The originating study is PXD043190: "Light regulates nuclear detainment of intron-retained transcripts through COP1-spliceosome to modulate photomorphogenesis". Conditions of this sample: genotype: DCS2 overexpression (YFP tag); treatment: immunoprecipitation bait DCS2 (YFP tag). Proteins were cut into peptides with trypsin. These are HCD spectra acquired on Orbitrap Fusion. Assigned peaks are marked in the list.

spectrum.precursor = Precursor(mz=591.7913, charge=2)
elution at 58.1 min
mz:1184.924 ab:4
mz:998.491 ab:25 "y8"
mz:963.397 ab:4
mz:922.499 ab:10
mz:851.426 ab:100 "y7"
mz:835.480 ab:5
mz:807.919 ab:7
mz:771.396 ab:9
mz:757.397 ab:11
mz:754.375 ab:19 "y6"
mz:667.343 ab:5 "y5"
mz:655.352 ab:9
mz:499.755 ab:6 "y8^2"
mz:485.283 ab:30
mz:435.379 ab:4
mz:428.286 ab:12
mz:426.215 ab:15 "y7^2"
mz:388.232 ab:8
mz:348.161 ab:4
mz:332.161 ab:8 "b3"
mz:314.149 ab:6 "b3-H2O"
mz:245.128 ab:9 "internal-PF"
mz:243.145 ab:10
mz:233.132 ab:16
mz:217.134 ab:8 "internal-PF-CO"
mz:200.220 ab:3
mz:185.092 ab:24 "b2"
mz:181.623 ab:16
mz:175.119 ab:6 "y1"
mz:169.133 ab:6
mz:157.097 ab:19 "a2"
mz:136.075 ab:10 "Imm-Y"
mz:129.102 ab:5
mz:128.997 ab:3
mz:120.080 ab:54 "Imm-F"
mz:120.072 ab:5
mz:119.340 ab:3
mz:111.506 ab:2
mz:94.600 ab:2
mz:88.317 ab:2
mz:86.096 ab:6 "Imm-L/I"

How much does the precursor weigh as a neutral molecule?
1181.568 Da, the result of (m/z minus 1.00728) times 2.

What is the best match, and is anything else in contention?
- SPFPSSEIYR (confidence 99%)

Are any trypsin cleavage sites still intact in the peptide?
No missed cleavages.